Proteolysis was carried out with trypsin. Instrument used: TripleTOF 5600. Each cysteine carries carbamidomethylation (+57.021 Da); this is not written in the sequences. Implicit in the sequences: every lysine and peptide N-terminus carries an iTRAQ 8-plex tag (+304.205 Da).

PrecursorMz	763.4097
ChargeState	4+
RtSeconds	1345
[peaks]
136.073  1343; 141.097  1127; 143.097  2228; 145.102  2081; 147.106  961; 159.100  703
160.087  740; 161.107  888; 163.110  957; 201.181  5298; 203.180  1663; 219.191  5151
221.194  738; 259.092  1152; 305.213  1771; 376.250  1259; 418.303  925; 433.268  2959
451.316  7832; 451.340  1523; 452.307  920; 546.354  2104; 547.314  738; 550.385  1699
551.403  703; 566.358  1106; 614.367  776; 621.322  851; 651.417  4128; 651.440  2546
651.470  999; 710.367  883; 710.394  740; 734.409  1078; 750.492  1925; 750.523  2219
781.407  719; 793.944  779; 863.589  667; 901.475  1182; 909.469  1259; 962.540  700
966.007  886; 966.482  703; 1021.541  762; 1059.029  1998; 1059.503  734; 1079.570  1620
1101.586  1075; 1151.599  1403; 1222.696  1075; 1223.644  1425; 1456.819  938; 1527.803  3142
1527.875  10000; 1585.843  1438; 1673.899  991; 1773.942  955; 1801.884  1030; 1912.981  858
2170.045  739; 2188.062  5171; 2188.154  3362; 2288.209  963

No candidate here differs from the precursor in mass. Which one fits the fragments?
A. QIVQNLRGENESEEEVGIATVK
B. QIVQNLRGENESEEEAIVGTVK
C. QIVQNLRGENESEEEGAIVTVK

C, i.e. QIVQNLRGENESEEEGAIVTVK.

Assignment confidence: 0.99
Peak labels:
- y1+, 451.316
- b17+, 2188.062
- b1+, 433.268
- y3+, 651.440
- b2+, 546.354
- b16++, 1059.029
- y4+, 750.492
- whole tag, 305.213
- y2+, 550.385
- b11+, 1585.843
- b13++, 901.475
- b10+, 1456.819
- b14++, 966.007
- b14-H2O+, 1912.981
- b17-H2O+, 2170.045
- y5+, 863.589